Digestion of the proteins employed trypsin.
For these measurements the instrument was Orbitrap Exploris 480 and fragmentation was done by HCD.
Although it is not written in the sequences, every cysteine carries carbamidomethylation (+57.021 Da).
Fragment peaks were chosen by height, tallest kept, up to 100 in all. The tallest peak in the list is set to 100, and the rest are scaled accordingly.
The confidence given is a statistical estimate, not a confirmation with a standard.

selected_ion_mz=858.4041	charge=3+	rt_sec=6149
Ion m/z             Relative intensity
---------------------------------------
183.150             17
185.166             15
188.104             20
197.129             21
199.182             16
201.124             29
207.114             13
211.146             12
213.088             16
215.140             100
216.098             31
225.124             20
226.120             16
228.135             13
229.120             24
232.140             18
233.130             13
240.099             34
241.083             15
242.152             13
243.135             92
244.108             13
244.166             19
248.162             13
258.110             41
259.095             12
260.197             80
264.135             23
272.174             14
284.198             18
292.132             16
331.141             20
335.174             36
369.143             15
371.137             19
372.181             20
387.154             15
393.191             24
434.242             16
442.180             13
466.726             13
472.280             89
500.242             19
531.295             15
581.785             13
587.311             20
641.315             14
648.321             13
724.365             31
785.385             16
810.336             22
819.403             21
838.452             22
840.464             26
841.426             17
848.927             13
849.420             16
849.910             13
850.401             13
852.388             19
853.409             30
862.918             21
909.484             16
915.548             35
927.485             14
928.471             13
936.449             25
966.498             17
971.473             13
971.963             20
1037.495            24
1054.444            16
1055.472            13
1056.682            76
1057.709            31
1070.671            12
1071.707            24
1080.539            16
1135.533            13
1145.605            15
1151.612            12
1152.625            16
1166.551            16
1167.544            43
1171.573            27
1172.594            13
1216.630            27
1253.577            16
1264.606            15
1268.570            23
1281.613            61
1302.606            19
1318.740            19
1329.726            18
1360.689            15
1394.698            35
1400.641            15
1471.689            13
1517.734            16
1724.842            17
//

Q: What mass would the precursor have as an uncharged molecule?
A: In daltons, 2572.190, from (m/z − 1.00728) × 3.

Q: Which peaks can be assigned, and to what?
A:
mz,ion
260.197,y2 +LK
472.280,y4 +PD
587.311,y5 +D
724.365,y6 +H
853.409,y7 +E
966.498,y8 +L
1080.539,y9 +N
1281.613,y11 +NS
641.315,y11 2+
1394.698,y12 +I
819.403,y14 2+ +GW
1724.842,y15 +S
862.918,y15 2+
936.449,y16 2+ +F
971.963,y17 2+ +A
1037.495,y18 2+ +M
243.135,b2 +LE
372.181,b3 +E
500.242,b4 +Q
225.124,b2-H2O
215.140,a2
292.132,internal FSG
331.141,internal SGW
369.143,internal EEQ-H2O
387.154,internal EEQ

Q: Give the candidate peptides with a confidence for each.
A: LEEQMAFSGWINSNLEHDPDLK, probability 99%

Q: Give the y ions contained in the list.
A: y2, y4, y5, y6, y7, y8, y9, y11, y12, y14, y15, y16, y17 and y18.

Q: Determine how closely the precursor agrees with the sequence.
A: Error in ppm: 0.0 (calculated m/z 858.4041).